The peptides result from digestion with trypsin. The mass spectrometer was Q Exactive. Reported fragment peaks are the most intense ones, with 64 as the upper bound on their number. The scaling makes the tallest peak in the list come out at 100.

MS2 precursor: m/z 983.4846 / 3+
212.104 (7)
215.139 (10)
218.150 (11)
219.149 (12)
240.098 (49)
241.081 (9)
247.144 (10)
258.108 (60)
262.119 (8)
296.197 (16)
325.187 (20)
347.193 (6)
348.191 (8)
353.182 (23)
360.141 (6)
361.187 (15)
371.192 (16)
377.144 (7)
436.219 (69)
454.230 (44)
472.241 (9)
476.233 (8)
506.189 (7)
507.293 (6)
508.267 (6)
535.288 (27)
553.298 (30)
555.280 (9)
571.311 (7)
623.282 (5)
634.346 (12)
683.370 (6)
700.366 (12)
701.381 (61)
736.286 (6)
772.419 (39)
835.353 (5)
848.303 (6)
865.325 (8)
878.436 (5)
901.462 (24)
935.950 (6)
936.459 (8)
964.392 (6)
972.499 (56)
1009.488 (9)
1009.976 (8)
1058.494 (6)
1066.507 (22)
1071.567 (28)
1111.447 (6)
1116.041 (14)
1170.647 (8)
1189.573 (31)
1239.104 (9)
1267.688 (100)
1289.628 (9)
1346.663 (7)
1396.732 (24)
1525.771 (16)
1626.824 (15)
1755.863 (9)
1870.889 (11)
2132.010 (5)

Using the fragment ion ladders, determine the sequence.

At charge 3+, a precursor m/z of 983.4846 gives a neutral mass of 2947.432 Da.

The y ions, taken from the C-terminus, build up from water plus a proton (19.018):
y2 218.150: +199.132 = perhaps A + K (order unknown)
y3 347.193: +129.043 = E
y4 476.233: +129.040 = E
y6 701.381: +225.148 = perhaps K + P (order unknown)
y7 772.419: +71.038 = A
y8 901.462: +129.043 = E
y9 972.499: +71.037 = A
y10 1071.567: +99.068 = V
y11 1170.647: +99.080 = V
y12 1267.688: +97.041 = P
y13 1396.732: +129.044 = E
y14 1525.771: +129.039 = E
y15 1626.824: +101.053 = T
y16 1755.863: +129.039 = E
y17 1870.889: +115.026 = D
y19 2132.010: +261.121 = perhaps F + N (order unknown)
Remainder from the last y ion to MH+: 816.43 = residues not identified by this step

b ladder, read from the N-terminal end, beginning with a proton (1.007):
b2 258.108: +257.101 = perhaps A + W, or C(+57.02) + P, or E + Q (order unknown)
b3 371.192: +113.084 = L/I
b4 472.241: +101.049 = T
b5 571.311: +99.070 = V

Across the two ladders, b 571.311 to the complement of y 2132.010: 246.13 = perhaps F + V (order unknown)

These steps get as far as {257.101}LTV{246.13}{261.121}DETEEPVVAEA{225.148}EE{199.132}, leaving the gaps open. Mass does not tell L from I, so L stands for either.

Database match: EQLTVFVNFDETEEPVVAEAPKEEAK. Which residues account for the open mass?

257.101 Da is EQ, whose residues add up to 257.101.
246.13 Da is FV, whose residues add up to 246.137.
261.121 Da is NF, whose residues add up to 261.111.
225.148 Da is PK, whose residues add up to 225.148.
199.132 Da is AK, whose residues add up to 199.132.
Calculated mass 2947.434 Da; observed 2947.432 Da.

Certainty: almost certain
Peak annotations:
internal LT 215.14
y2 218.15
internal VF-CO 219.15
b2-H2O 240.10
b2-NH3 241.08
internal VF 247.14
b2 258.11
internal NF 262.12
internal PVV 296.20
y3 347.19
internal TVF 348.19
b3-H2O 353.18
internal ETE 360.14
internal FVN 361.19
b3 371.19
internal NFD 377.14
b4-H2O 454.23
b4 472.24
y4 476.23
internal NFDE 506.19
b5-H2O 553.30
internal PKEEA 555.28
b5 571.31
y12++ 634.35
y6-H2O 683.37
b6-H2O 700.37
y6 701.38
y7 772.42
y16++ 878.44
y8 901.46
y17++ 935.95
y17++ M+1 936.46
y9 972.50
y18++ 1009.49
y19++ 1066.51
y10 1071.57
y20++ 1116.04
y11 1170.65
y21++ 1189.57
y22++ 1239.10
y12 1267.69
y23++ 1289.63
y13 1396.73
y14 1525.77
y15 1626.82
y16 1755.86
y17 1870.89
y19 2132.01